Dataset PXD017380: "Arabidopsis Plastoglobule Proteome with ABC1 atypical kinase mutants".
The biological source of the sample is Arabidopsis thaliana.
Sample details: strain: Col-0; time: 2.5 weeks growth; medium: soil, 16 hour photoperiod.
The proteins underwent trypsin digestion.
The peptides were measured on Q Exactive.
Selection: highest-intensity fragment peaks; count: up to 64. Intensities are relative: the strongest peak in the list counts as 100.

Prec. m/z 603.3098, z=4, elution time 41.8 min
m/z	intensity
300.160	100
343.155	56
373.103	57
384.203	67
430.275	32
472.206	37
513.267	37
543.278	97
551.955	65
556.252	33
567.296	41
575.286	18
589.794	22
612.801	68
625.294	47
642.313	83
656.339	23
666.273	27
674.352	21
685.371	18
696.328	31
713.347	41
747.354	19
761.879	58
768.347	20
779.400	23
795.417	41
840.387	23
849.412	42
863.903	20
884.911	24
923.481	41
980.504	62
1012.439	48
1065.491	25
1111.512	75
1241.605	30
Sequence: AVNVEEAPSDFKVTGAEVILGQI with an aluminium ion in place of three protons (+23.958 Da) (unlocalised), probability 40% or another sequence or form, probability 60%
Neutral mass: 2409.210 Da
Identified fragments:
300.160	100	y3-NH3
343.155	56	n/a
373.103	57	n/a
384.203	67	n/a
430.275	32	y4
472.206	37	internal-NVEE
513.267	37	b5
543.278	97	n/a
551.955	65	n/a
556.252	33	n/a
567.296	41	n/a
575.286	18	internal-PSDFK
589.794	22	n/a
612.801	68	n/a
625.294	47	b6-NH3
642.313	83	b6
656.339	23	n/a
666.273	27	n/a
674.352	21	internal-PSDFKV
685.371	18	n/a
696.328	31	b7-NH3
713.347	41	b7
747.354	19	n/a
761.879	58	n/a
768.347	20	n/a
779.400	23	n/a
795.417	41	y7
840.387	23	n/a
849.412	42	n/a
863.903	20	n/a
884.911	24	b17^2
923.481	41	y9
980.504	62	n/a
1012.439	48	b10
1065.491	25	n/a
1111.512	75	n/a
1241.605	30	n/a